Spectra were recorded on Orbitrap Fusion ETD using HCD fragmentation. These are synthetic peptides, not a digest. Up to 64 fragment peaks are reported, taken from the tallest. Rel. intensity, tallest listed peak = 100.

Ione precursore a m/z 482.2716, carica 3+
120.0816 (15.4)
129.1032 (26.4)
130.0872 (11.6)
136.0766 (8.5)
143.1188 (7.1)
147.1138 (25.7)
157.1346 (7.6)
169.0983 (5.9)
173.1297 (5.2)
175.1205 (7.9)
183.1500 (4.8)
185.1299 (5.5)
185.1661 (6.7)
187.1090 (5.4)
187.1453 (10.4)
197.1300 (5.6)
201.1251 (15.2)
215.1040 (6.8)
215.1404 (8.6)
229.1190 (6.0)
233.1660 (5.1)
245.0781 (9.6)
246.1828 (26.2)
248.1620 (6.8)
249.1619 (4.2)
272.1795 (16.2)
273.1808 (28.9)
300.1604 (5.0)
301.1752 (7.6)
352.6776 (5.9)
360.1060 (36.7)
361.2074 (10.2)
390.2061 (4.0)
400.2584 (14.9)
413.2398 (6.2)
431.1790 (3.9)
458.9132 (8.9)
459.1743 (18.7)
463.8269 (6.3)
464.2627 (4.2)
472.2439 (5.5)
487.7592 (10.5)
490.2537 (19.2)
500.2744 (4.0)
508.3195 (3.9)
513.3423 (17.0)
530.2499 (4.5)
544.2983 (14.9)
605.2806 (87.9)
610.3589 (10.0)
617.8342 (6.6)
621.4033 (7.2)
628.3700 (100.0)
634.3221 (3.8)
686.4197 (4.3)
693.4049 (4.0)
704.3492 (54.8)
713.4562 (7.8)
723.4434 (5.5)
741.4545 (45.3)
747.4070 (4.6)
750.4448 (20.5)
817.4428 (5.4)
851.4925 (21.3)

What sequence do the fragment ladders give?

The precursor sits at m/z 482.2716 with charge 3+, so the neutral mass is 1443.793 Da.

y-ion ladder, read starting at the C-terminus, from H2O plus a proton (19.018):
y1 147.1138: +128.0960 = K
y2 246.1828: +99.0690 = V
y3 361.2074: +115.0246 = D
y4 490.2537: +129.0463 = E
y5 605.2806: +115.0269 = D
y6 704.3492: +99.0686 = V
Delta mass, final y ion to intact peptide (MH+): 740.45 = an unassigned stretch

The b ladder begins at 1.007 (a proton) and is read from the N-terminus:
b(n) 400.2584: +399.2511 = an unassigned stretch
b(n) 513.3423: +113.0839 = L/I
b(n) 628.3700: +115.0277 = D
b(n) 741.4545: +113.0845 = L/I

Combined: <gap 399.2511>LDLVDEDVK. These steps give only the mass of each gap. I and L are not distinguished.

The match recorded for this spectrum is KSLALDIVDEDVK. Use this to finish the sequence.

399.2511 = KSLA (calculated 399.248)
Total: 1443.782 Da calculated, 1443.793 Da from the precursor.

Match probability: 99%
Peak annotations:
mz,ion
147.1138,y(1)
246.1828,y(2)
361.2074,y(3)
490.2537,y(4)
605.2806,y(5)
704.3492,y(6)
352.6776,y(6)++
400.2584,b(4)
513.3423,b(5)
628.3700,b(6)
741.4545,b(7)
129.1032,y(1)-H2O
130.0872,y(1)-NH3
472.2439,y(4)-H2O
610.3589,b(6)-H2O
723.4434,b(7)-H2O
713.4562,a(7)
157.1346,LA-CO internal
173.1297,SL-CO internal
185.1299,LA internal
187.1090,VD-CO internal
201.1251,SL internal
215.1040,VD internal
229.1190,LD internal
245.0781,DE internal
300.1604,ALD internal
360.1060,DED internal
413.2398,LALD internal
459.1743,VDED internal